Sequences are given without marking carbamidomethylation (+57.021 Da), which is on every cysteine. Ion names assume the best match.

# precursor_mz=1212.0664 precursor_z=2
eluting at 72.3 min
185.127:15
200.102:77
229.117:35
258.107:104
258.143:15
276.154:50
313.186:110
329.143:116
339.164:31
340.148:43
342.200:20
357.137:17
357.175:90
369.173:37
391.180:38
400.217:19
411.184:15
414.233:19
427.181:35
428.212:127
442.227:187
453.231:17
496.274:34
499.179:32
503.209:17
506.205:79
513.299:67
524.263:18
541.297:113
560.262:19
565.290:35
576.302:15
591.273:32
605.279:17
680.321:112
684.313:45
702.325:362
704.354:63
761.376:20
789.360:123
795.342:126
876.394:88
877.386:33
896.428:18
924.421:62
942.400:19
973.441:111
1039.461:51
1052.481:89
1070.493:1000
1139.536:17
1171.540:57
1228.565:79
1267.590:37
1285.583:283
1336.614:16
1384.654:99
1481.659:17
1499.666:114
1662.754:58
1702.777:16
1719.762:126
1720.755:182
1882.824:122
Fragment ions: 276.154: y2 | 391.180: y3 | 506.205: y4 | 605.279: y5 | 702.325: y6 | 789.360: y7 | 876.394: y8 | 973.441: y9 | 1070.493: y10 | 1171.540: y11 | 1228.565: y12 | 1285.583: y13 | 1384.654: y14 | 1499.666: y15 | 1662.754: y16 | 1719.762: y17 | 1882.824: y18 | 185.127: b2 | 313.186: b3 | 442.227: b4 | 541.297: b5 | 704.354: b6 | 761.376: b7 | 1039.461: b9 | 258.143: y2-H2O | 684.313: y6-H2O | 1052.481: y10-H2O | 1481.659: y15-H2O | 524.263: b5-NH3 | 1336.614: b13-NH3 | 414.233: a4 | 513.299: a5 | 200.102: int AQ | 229.117: int EV | 258.107: int QE | 329.143: int AQE | 339.164: int QEV-H2O | 357.175: int QEV | 369.173: int PPSS | 427.181: int PVDD | 428.212: int AQEV | 499.179: int YGYD | 1720.755: y17 iso1
Ranking: {"IAQEVYGYDVGGTPPSSPVDDEK": "99%"}
PTMs: none
Calculated monoisotopic mass: 2422.1176 Da
Share of listed intensity explained: 86%
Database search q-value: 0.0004

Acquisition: Proteins were cut into peptides with trypsin. These spectra were measured on Q Exactive.